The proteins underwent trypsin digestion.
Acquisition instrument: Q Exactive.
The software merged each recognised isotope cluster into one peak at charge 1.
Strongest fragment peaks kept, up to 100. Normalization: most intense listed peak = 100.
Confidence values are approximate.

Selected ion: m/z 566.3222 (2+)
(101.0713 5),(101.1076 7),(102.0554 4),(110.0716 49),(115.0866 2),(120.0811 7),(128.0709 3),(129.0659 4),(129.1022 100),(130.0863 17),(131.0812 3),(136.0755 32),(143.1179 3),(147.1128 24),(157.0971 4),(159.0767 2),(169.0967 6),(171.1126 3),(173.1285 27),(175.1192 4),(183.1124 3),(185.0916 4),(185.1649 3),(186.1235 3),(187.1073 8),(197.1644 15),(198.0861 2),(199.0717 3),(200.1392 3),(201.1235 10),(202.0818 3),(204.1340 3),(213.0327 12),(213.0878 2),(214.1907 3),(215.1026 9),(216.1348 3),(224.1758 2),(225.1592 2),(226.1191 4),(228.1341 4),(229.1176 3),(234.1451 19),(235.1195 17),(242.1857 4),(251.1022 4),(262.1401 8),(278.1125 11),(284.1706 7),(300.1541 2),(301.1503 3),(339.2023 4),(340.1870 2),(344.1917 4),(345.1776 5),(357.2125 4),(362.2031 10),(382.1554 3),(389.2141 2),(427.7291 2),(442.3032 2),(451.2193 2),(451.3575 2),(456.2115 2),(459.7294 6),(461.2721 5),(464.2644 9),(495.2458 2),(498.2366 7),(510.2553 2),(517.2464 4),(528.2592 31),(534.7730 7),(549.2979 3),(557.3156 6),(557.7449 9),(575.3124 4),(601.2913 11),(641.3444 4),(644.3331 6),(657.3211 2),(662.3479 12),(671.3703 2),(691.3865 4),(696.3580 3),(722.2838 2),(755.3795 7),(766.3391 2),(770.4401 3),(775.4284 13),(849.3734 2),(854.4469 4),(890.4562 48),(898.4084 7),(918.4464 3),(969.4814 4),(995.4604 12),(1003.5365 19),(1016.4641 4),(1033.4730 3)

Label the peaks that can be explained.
{"101.0713": "Q immonium", "101.1076": "a1", "129.1022": "y1-H2O", "130.0863": "y1-NH3", "147.1128": "y1", "214.1907": "a2", "216.1348": "y2-H2O", "224.1758": "b2-H2O", "225.1592": "b2-NH3", "234.1451": "y2", "242.1857": "b2", "301.1503": "int(SNV)", "339.2023": "b3-H2O", "340.1870": "b3-NH3", "344.1917": "y3-H2O", "345.1776": "y3-NH3", "357.2125": "b3", "362.2031": "y3", "461.2721": "y4", "557.3156": "p-H2O²⁺", "575.3124": "y5", "644.3331": "y6-H2O", "662.3479": "y6", "671.3703": "b6", "770.4401": "b7", "775.4284": "y7", "890.4562": "y8", "1003.5365": "y9"}

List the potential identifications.
1) KIDLSNVQSK, 0.99

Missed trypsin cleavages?
1 missed, following K1.